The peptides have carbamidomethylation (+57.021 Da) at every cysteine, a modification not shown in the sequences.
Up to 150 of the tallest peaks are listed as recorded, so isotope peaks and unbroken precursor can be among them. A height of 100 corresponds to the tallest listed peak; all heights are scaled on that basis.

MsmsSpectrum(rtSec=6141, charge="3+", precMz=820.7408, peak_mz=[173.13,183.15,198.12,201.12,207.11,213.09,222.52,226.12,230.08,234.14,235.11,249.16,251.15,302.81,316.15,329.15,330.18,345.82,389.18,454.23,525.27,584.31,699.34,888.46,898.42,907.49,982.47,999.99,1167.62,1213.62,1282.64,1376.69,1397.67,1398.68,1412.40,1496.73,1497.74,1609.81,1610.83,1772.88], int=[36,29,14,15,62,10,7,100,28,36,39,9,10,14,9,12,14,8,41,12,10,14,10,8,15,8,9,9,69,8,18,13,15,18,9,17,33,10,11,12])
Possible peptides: {"FSLDPQYLVDDLRPEFAGYSK": "99%"}
Modified residues: none
Calculated monoisotopic mass: 2459.2009 Da
Precursor error: -0.1 ppm
Matched intensity: 72%
Backbone bonds with an ion: 10 of 20
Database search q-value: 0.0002
Protein: Small ribosomal subunit protein RACK1 (ASC1, P38011)
Species: Saccharomyces cerevisiae
Observed mass: 2459.201 Da
Peak labels: 173.13 internal SL-CO, 198.12 internal PQ-CO, 201.12 internal SL, 207.11 a2+, 213.09 internal DP, 226.12 internal PQ, 234.14 y2+, 235.11 b2+, 316.15 internal SLD, 330.18 b3-H2O+, 389.18 internal PQY, 454.23 y4+, 525.27 y5+, 584.31 y10++, 699.34 y12++, 1167.62 y10+, 1282.64 y11+, 1397.67 y12+, 1398.68 y12+ iso1, 1496.73 y13+, 1609.81 y14+, 1610.83 y14+ iso1, 1772.88 y15+

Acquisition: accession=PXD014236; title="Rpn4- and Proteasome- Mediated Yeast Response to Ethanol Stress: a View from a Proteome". The biological material was derived from Saccharomyces cerevisiae. Conditions of this sample: medium: YPD. The digesting enzyme was trypsin. Measurements were performed with Q Exactive HF as the instrument.